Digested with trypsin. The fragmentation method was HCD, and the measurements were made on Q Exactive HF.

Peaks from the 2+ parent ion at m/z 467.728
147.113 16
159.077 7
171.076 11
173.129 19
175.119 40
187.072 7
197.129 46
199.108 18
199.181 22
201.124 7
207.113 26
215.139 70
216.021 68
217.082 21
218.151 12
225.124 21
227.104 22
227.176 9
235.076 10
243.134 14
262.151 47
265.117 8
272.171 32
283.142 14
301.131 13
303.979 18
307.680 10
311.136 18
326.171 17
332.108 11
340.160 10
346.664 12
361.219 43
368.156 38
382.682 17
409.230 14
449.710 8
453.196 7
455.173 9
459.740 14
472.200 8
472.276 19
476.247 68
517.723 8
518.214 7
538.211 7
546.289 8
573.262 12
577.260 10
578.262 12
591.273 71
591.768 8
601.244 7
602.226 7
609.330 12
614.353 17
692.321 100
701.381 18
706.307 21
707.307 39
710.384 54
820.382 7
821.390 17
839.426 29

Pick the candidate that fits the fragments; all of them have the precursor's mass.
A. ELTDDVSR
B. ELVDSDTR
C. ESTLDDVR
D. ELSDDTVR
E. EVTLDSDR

Answer: A
Matched b and y ions per candidate: 8 for A, 4 for B, 2 for C, 4 for D and 1 for E.

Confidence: confident
Labelled peaks:
y1	175.119
a2	215.139
b2-18	225.124
b2	243.134
y2	262.151
b3-18	326.171
int TDD	332.108
y6^2	346.664
y3	361.219
y4	476.247
y5-18	573.262
y5	591.273
y6	692.321